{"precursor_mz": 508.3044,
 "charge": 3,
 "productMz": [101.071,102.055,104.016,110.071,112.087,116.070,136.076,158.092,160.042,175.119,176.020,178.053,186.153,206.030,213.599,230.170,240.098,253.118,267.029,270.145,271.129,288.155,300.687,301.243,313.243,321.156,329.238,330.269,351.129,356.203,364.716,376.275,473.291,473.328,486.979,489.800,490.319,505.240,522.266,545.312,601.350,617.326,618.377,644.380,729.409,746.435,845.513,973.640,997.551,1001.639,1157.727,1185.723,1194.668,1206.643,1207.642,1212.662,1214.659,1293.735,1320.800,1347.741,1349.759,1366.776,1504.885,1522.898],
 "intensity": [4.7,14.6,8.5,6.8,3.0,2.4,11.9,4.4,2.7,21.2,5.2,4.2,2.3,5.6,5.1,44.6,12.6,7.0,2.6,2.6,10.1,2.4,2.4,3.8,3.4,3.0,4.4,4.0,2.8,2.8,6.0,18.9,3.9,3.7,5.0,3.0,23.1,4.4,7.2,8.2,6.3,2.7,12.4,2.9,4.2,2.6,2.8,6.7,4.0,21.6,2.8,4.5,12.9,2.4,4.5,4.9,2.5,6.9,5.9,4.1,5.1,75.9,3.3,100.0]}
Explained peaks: p at 1522.90, intact tag at 230.17, b5 at 1001.64, y1 at 175.12, imm. E at 102.06, y8 at 1194.67, imm. Y at 136.08, b3 at 545.31, y4 at 522.27, a5 at 973.64, b7 at 1185.72, y4-NH3 at 505.24, y1-NH3 at 158.09, b1 at 329.24, a1 at 301.24, imm. R-NH3 at 112.09, y2-NH3 at 321.16, y6^2 at 489.80, b4 at 644.38, a7 at 1157.73
Top hit: (tmt)-VSEVK(tmt)PSYR (prob. 99%)
Modified residues: a TMT 6/10/11-plex tag on the N-terminus and a TMT 6/10/11-plex tag on K5
Monoisotopic mass: 1521.8921 Da
Intensity explained: 48%
Bonds covered: 6 of 8
From protein: Transcriptional regulator protein Pur-beta (PURB, Q96QR8)
Protein positions: 247-255
Species: Homo sapiens
Observed mass: 1521.891 Da
Residues the ladder does not order: S2-E3, P6-S7

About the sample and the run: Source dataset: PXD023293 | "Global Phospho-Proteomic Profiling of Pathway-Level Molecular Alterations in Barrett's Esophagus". Sample from Homo sapiens. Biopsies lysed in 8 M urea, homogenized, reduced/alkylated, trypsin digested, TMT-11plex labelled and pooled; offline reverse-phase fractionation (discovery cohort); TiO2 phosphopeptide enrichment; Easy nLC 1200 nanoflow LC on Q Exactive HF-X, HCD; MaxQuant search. The sample: material: esophageal biopsy; multiplexed: Barrett's esophagus, paired adjacent normal and non-Barrett's control biopsies. The digesting enzyme was trypsin. Spectra from Q Exactive HF-X. The software merged each recognised isotope cluster into one peak at charge 1.